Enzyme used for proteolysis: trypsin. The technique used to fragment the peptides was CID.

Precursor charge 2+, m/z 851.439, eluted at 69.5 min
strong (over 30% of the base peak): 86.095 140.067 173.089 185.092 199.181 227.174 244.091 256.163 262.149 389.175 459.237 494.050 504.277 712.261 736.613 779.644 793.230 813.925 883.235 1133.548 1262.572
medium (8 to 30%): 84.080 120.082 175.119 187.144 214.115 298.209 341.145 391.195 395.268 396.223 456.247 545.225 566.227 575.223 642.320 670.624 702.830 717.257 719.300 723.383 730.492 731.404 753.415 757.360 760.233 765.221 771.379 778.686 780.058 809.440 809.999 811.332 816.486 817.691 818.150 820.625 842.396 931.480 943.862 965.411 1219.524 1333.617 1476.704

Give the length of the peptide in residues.
16 residues long.

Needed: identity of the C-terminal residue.
R, arginine.

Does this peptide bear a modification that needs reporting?
No.

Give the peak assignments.
175.119 [y1], 262.149 [y2], 391.195 [y3], 504.277 [y4], 731.404 [y6], 931.480 [y8], 1133.548 [y10], 1262.572 [y11], 1333.617 [y12], 702.830 [y13++], 227.174 [b2], 298.209 [b3], 771.379 [b8], 199.181 [a2], 256.163 [IAA internal], 86.095 [immonium L/I]

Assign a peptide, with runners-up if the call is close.
IIAAAESDAENILESR
Confidence: 99%
Alternative assignments: none close